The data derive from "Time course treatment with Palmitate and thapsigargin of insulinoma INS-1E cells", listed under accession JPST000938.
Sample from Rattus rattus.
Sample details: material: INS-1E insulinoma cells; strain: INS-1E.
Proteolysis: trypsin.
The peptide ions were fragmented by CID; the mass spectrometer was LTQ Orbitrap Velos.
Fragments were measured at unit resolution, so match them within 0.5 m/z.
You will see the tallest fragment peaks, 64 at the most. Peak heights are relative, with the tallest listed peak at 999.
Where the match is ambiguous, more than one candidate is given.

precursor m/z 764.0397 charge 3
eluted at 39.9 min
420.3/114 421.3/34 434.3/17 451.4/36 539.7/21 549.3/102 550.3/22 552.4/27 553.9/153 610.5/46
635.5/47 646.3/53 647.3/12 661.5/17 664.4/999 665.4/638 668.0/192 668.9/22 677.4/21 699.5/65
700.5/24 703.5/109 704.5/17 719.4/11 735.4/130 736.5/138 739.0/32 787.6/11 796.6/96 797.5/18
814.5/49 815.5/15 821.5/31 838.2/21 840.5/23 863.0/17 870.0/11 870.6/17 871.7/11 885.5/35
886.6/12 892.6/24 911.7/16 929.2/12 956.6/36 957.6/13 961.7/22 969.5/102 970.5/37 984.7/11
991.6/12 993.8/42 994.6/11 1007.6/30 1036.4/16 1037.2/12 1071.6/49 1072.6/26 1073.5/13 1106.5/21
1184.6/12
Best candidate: (itraq8)-EDQYEHLDAADM(ox)TK(itraq8)
Chance of being right: 99%
Other candidates: nothing close
Molecular formula: C83[13C]14H152N24[15N]2O35S; Calculated mass: 2289.1045 Da; Precursor error: -3.1 ppm; Explained intensity: 34%
Peak assignments:
- 451.4: y1
- 552.4: y2
- 699.5: y3
- 814.5: y4
- 885.5: y5
- 956.6: y6
- 1071.6: y7
- 1184.6: y8
- 549.3: b2
- 677.4: b3
- 840.5: b4
- 969.5: b5
- 1106.5: b6
- 553.9: b6^2
- 610.5: b7^2
- 668.0: b8^2
- 703.5: b9^2
- 739.0: b10^2
- 796.6: b11^2
- 550.3: b2 isotope
- 700.5: y3 isotope
- 815.5: y4 isotope
- 886.6: y5 isotope
- 957.6: y6 isotope
- 970.5: b5 isotope
- 1072.6: y7 isotope